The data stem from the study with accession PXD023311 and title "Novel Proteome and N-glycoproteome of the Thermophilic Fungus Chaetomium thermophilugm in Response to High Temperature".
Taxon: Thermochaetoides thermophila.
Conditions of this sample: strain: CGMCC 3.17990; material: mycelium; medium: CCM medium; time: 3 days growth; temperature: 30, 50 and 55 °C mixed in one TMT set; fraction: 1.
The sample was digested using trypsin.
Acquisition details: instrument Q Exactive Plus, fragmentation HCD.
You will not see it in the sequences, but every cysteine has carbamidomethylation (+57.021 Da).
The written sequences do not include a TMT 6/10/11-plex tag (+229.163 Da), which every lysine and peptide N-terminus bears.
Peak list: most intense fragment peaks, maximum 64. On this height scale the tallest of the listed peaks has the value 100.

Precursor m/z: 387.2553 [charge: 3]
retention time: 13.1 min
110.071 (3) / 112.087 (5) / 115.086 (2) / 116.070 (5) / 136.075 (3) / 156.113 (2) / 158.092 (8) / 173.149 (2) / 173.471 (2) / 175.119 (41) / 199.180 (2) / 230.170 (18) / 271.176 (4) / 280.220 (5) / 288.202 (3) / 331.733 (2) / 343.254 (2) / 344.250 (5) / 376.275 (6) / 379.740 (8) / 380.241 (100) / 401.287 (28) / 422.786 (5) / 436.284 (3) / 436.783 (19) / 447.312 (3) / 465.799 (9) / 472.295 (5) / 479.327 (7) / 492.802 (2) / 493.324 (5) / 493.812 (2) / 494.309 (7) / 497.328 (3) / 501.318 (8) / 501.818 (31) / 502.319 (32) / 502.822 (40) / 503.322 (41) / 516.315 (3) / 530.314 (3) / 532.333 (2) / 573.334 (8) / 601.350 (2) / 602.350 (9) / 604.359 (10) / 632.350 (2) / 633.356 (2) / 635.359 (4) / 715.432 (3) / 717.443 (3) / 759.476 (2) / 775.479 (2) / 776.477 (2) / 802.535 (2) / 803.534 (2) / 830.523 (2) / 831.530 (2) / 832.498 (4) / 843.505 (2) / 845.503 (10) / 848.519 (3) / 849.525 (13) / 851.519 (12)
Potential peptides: {"RLYPLLR": "60%"}
Neutral mass: 1158.744 Da
Fragment annotation: 112.087 is imm R-NH3, 136.075 is imm Y, 158.092 is y1-NH3, 175.119 is y1, 230.170 is tag ion, 271.176 is y2-NH3, 288.202 is y2, 380.241 is b4++, 401.287 is y3, 436.783 is b5++, 493.324 is b6++, 759.476 is b4